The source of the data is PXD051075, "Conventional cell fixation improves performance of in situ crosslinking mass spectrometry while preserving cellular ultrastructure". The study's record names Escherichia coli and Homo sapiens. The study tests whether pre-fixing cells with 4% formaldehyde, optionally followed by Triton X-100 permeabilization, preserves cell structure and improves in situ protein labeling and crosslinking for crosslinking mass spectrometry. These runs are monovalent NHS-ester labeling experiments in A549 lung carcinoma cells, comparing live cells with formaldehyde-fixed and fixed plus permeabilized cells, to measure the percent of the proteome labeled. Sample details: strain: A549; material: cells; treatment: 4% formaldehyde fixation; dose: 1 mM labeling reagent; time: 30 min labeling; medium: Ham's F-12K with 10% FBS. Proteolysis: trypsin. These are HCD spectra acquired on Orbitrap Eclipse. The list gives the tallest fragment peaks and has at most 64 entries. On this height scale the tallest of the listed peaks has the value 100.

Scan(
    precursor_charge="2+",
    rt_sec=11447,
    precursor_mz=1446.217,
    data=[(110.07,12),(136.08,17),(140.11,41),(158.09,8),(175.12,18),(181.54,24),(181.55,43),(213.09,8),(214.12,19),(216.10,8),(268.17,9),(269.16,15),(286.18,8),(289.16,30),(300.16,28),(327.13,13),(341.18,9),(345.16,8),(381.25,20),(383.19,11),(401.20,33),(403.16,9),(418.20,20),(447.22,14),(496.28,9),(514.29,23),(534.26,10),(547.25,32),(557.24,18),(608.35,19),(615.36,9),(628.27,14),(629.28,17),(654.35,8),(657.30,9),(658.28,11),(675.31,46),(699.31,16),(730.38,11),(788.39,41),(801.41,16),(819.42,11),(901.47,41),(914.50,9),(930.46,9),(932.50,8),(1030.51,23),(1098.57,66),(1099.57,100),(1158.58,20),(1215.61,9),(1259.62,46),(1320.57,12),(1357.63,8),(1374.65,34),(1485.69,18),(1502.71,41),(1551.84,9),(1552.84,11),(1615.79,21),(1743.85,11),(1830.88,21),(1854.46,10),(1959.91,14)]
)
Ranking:
1) LTK(+56.03)DFSALESQLQDTQELLQEENR	90%
Molecular formula: C123H199N33O47
Source protein: Myosin-9 (MYH9, P35579)
Taxon: Homo sapiens
Neutral mass: 2890.419 Da
Peak labels: y1 (175.12), y2 (289.16), y3 (418.20), y4 (547.25), y5 (675.31), y6 (788.39), y7 (901.47), y8 (1030.51), y9 (1158.58), y10 (1259.62), y11 (1374.65), y12 (1502.71), y13 (1615.79), y14 (1743.85), y15 (1830.88), y16 (1959.91), b4 (514.29), b7 (819.42), y1-17 (158.09), y5-18 (657.30), y5-17 (658.28), y11-17 (1357.63), y12-17 (1485.69), b3-18 (381.25), b4-18 (496.28), b6-18 (730.38), b7-18 (801.41), b8-18 (914.50), int SQ (216.10), int TK(+56.03)-18 (268.17), int TK(+56.03) (286.18), int K(+56.03)D (300.16), int TK(+56.03)D-18 (383.19), int TK(+56.03)D (401.20), int K(+56.03)DF (447.22), int K(+56.03)DFS (534.26)